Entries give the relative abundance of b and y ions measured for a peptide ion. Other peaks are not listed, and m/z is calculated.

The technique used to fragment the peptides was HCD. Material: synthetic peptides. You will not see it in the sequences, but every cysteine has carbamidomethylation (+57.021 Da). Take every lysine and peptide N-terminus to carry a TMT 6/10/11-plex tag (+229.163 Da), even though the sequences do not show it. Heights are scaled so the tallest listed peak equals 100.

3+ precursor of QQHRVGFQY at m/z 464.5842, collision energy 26
120.081/7 imm F
182.081/34 y1
312.177/2 b3++
358.229/3 b1
390.227/12 b4++
439.762/3 b5++
468.272/28 b6++
486.287/4 b2
541.806/100 b7++
605.836/96 b8++
623.346/1 b3
769.399/2 y6

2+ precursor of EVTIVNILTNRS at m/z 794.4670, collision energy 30
262.151/6 y2
359.213/96 b1
376.194/13 y3
458.281/64 b2
477.242/11 y4
559.329/38 b3
590.326/17 y5
672.413/41 b4
703.410/12 y6
741.946/100 b11++
771.481/48 b5
817.453/36 y7
885.524/39 b6
916.521/32 y8
998.608/30 b7
1029.605/19 y9
1111.692/20 b8
1130.653/48 y10
1212.740/7 b9
1229.721/33 y11

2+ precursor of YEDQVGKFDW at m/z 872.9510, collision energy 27
393.234/5 b1
522.276/5 b2
637.303/26 b3
639.858/11 b7++
713.393/11 b8++
765.362/6 b4
770.906/100 b9++
824.450/2 y4
864.430/22 b5
881.472/12 y5
921.452/2 b6
980.540/4 y6
1108.599/16 y7
1223.626/5 y8
1352.668/5 y9

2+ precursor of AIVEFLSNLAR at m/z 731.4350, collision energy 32
175.119/69 y1
246.156/7 y2
301.207/100 b1
359.240/6 y3
414.291/85 b2
473.283/5 y4
513.360/41 b3
560.315/16 y5
642.402/69 b4
673.399/14 y6
789.471/55 b5
820.468/49 y7
902.555/37 b6
949.510/52 y8
989.587/19 b7
1048.579/80 y9
1103.630/24 b8
1161.663/59 y10
1216.714/18 b9
1287.751/24 b10